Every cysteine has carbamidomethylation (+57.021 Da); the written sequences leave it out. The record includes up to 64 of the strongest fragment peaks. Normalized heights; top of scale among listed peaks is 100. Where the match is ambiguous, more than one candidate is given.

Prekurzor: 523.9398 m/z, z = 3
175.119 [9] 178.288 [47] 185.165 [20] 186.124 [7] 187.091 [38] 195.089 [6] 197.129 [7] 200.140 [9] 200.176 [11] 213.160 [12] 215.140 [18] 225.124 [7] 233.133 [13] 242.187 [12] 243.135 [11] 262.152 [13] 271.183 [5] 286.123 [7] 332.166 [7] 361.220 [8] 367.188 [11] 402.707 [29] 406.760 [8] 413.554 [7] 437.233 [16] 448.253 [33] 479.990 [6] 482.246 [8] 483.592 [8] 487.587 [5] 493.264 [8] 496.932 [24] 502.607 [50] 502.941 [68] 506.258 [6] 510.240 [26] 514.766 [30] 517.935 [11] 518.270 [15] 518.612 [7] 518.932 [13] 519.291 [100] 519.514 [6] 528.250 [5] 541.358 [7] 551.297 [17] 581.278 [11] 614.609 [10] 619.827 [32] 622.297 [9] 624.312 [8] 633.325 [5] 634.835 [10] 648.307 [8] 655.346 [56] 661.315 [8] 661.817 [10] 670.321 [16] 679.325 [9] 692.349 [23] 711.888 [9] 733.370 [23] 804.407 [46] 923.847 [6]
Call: M[+15.9949]LAHCEAVTPIRR
ID confidence: very high
Could also be: none close
Molecular formula: C65H112N22O19S2
Monoisotopic mass: 1568.7916 Da
Error: +3.8 ppm
Cleavages seen: 7 of 12
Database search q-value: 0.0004
Organism: Escherichia coli
Neutral mass: 1568.798 Da
Matched peaks:
175.119 [9][y1] 178.288 [47][none] 185.165 [20][none] 186.124 [7][none] 187.091 [38][none] 195.089 [6][none] 197.129 [7][b2-CH4SO] 200.140 [9][none] 200.176 [11][none] 213.160 [12][none] 215.140 [18][none] 225.124 [7][none] 233.133 [13][a2] 242.187 [12][none] 243.135 [11][none] 262.152 [13][none] 271.183 [5][y4(2+)] 286.123 [7][none] 332.166 [7][b3] 361.220 [8][none] 367.188 [11][none] 402.707 [29][none] 406.760 [8][y7(2+)] 413.554 [7][y10(3+)] 437.233 [16][y11(3+)] 448.253 [33][none] 479.990 [6][none] 482.246 [8][none] 483.592 [8][none] 487.587 [5][none] 493.264 [8][none] 496.932 [24][none] 502.607 [50][p-CH4SO(3+)] 502.941 [68][p-CH4SO(3+) M+1] 506.258 [6][none] 510.240 [26][none] 514.766 [30][none] 517.935 [11][p-H2O(3+)] 518.270 [15][p-NH3(3+)] 518.612 [7][none] 518.932 [13][none] 519.291 [100][none] 519.514 [6][none] 528.250 [5][none] 541.358 [7][y4] 551.297 [17][y9(2+)] 581.278 [11][none] 614.609 [10][none] 619.827 [32][y10(2+)] 622.297 [9][none] 624.312 [8][none] 633.325 [5][none] 634.835 [10][none] 648.307 [8][none] 655.346 [56][y11(2+)] 661.315 [8][none] 661.817 [10][none] 670.321 [16][none] 679.325 [9][none] 692.349 [23][none] 711.888 [9][y12(2+)] 733.370 [23][none] 804.407 [46][none] 923.847 [6][none]

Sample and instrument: Derived from Escherichia coli. Experimental condition: fraction: peptide SEC fraction 11. Enzyme used for proteolysis: trypsin. Mass spectrometer: Orbitrap Fusion Lumos. Fragmentation method: HCD.